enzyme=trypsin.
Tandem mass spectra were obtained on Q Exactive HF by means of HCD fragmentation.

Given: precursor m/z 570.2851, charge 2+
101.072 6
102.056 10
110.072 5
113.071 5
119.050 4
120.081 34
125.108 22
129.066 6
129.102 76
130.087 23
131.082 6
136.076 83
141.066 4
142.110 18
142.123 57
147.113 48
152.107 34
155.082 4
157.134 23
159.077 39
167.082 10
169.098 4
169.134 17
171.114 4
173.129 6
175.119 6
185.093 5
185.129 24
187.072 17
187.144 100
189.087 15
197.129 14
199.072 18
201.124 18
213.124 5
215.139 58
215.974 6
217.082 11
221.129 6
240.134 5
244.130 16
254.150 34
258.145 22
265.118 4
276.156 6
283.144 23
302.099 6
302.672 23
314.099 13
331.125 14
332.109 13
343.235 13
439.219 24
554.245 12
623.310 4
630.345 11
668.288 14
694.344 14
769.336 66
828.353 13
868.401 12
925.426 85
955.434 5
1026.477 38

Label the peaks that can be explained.
imm E 102.056 | y1-H2O 129.102 | y1-NH3 130.087 | internal-TG-CO 131.082 | imm Y 136.076 | internal-TG-H2O 141.066 | y1 147.113 | internal-TG 159.077 | internal-VT-CO 173.129 | a2 187.144 | b2-H2O 197.129 | internal-VT 201.124 | b2 215.139 | b3-H2O 254.150 | y2-H2O 258.145 | y2 276.156 | internal-TND 331.125 | y3 439.219 | y4 554.245 | y5 668.288 | y6 769.336 | y7 868.401 | y8 925.426 | y9 1026.477

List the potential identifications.
LTGVTNDYEK (very high)

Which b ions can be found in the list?
b2.

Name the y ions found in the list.
y1, y2, y3, y4, y5, y6, y7, y8 and y9.